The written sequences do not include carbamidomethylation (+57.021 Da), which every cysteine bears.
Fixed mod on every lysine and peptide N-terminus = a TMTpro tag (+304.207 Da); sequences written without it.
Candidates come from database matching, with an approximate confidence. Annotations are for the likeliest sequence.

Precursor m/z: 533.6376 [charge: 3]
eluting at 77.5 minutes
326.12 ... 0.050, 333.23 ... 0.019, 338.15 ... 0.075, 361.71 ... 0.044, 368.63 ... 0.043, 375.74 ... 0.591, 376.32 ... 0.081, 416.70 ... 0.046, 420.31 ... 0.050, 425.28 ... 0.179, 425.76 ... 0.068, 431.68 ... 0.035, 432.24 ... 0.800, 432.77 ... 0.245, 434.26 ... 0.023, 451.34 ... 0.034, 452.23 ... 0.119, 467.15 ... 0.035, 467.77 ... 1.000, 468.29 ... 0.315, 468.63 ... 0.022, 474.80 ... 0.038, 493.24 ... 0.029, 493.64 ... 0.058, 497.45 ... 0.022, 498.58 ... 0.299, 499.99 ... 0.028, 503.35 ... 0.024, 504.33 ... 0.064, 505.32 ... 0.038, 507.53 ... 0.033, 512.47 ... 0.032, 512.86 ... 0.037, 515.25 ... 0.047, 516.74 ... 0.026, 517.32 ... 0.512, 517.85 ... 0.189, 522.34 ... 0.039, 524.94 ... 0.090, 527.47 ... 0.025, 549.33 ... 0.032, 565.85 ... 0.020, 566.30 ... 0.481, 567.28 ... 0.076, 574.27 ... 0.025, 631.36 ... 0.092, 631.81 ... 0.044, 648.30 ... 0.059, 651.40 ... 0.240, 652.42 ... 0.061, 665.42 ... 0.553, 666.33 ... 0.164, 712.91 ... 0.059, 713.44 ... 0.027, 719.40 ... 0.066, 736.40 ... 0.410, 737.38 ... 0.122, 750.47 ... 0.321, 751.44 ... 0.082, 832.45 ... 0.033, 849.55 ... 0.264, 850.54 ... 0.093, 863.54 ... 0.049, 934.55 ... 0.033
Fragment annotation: 338.15 (y2); 452.23 (y3); 566.30 (y4); 665.42 (y5); 736.40 (y6); 849.55 (y7); 425.28 (y7²⁺); 474.80 (y8²⁺); 376.32 (b1); 504.33 (b2); 651.40 (b3); 750.47 (b4); 375.74 (b4²⁺); 863.54 (b5); 432.24 (b5²⁺); 934.55 (b6); 467.77 (b6²⁺); 517.32 (b7²⁺); 631.36 (b9²⁺); 712.91 (b10²⁺); 434.26 (y3-H2O); 567.28 (y4+i); 652.42 (b3+i); 666.33 (y5+i); 737.38 (y6+i); 751.44 (b4+i); 850.54 (y7+i)
Top hit: AQFVLAVNNYR, confident
Modified residues: only the fixed ones | Share of listed intensity explained: 74% | Bonds covered: 10 of 10 | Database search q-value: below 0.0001 | Order not fixed by the main ion series: none

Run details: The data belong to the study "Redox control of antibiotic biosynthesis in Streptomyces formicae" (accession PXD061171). Species: Streptomyces formicae. Conditions of this sample: material: whole-cell biomass; medium: SFM agar; time: 5 days growth. Protease: trypsin. The mass spectrometer used was Orbitrap Eclipse, with CID as the fragmentation method. The fragment scans are low resolution (about ±0.5 m/z).